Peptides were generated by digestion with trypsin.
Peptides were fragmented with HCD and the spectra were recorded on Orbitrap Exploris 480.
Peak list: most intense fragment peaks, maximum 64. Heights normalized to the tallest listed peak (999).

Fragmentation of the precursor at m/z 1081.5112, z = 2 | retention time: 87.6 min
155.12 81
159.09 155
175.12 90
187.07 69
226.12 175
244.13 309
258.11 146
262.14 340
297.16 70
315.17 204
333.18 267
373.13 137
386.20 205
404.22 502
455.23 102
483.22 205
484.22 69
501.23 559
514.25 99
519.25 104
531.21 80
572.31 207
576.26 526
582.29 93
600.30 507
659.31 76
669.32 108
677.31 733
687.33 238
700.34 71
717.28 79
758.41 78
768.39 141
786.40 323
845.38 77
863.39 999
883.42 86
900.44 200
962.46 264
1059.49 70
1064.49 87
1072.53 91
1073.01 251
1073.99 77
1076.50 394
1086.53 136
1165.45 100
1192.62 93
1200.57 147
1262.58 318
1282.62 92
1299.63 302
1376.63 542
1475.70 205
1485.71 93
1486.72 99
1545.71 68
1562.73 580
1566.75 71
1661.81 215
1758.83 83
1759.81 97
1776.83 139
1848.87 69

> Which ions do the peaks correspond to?
262.14 = y2; 333.18 = y3; 404.22 = y4; 576.26 = y6; 677.31 = y7; 863.39 = y8; 962.46 = y9; 1076.50 = y10; 1262.58 = y11; 1376.63 = y12; 1475.70 = y13; 1562.73 = y14; 1661.81 = y15; 1776.83 = y16; 244.13 = b2; 315.17 = b3; 386.20 = b4; 501.23 = b5; 600.30 = b6; 687.33 = b7; 786.40 = b8; 900.44 = b9; 1086.53 = b10; 1200.57 = b11; 1299.63 = b12; 1485.71 = b13; 845.38 = y8-H2O; 1545.71 = y14-NH3; 1759.81 = y16-NH3; 226.12 = b2-H2O; 297.16 = b3-H2O; 483.22 = b5-H2O; 582.29 = b6-H2O; 669.32 = b7-H2O; 768.39 = b8-H2O; 883.42 = b9-NH3; 1282.62 = b12-NH3; 572.31 = a6; 758.41 = a8; 1073.01 = precursor-NH3²⁺; 187.07 = int(DA); 258.11 = int(DAA); 373.13 = int(DAAD); 514.25 = int(VNWN); 159.09 = immonium W; 1486.72 = b13 13C

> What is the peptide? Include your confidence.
{"KDAADVSVNWNVWTGDAADK": "confident, 99%"}